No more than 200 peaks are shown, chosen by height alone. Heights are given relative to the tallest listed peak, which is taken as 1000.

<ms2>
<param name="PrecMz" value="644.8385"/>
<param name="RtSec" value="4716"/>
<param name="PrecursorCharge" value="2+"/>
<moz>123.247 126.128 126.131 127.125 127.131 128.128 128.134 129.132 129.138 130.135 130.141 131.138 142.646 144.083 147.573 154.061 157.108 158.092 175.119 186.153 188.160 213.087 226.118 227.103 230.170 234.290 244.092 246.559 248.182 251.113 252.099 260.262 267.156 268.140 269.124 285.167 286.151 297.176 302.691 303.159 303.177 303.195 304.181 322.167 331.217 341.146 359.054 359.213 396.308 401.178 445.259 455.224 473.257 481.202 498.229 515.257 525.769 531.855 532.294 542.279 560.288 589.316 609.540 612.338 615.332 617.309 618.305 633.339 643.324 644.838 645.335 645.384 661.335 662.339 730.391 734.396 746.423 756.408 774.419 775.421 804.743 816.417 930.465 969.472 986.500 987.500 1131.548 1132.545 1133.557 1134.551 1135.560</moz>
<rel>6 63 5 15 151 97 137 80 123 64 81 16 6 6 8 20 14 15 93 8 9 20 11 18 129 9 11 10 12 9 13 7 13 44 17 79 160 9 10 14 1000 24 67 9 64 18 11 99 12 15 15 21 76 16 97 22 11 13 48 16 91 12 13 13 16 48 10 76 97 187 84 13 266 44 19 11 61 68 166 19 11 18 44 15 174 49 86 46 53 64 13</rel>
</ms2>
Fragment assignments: y1 (175.119), y2 (303.177), y4 (515.257), y7 (816.417), y8 (930.465), b1 (359.213), b2 (473.257), b3 (560.288), b4 (661.335), b5 (774.419), b7 (986.500), y1-H2O (157.108), y1-NH3 (158.092), y2-H2O (285.167), y2-NH3 (286.151), y3-NH3 (401.178), y4-NH3 (498.229), b3-H2O (542.279), b5-H2O (756.408), b7-NH3 (969.472), a1 (331.217), a2 (445.259), a3 (532.294), a4 (633.339), a5 (746.423), parent++ (644.838), PD internal (213.087), DQ internal (244.092), PDQ internal (341.146), intact tag (230.170), reporter ion (126.128), reporter ion (126.131), reporter ion (127.125), reporter ion (127.131), reporter ion (128.128), reporter ion (128.134), reporter ion (129.132), reporter ion (129.138), reporter ion (130.135), reporter ion (130.141), reporter ion (131.138), y2 13C (304.181), parent++ 13C (645.335), b4 13C (662.339), b5 13C (775.421), b7 13C (987.500)
Matches: {"[TMT6plex]-ENSTIPDQR": "99%"}
PTMs: a TMT 6/10/11-plex tag on the N-terminus
Molecular formula: C50[13C]4H90N15[15N]O20
Precursor error: +0.2 ppm
Explained intensity: 82%
Bond coverage: 7 of 8
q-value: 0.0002
Protein: MAP/microtubule affinity-regulating kinase 3 (MARK3, P27448)
Taxon: Homo sapiens
Observed mass: 1287.662 Da
Order not fixed by the main ion series: P6-D7

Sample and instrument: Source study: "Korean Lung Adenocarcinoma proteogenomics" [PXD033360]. Sample: Homo sapiens. Conditions of this sample: material: lung tissue; clinical group: never-smoker lung adenocarcinoma without EGFR or ALK alteration; extract: tryptic peptides, high-pH reversed-phase fraction, global proteome; fraction: 4. Proteolysis was carried out with trypsin. Instrument used: Q Exactive. Fragmentation used: HCD.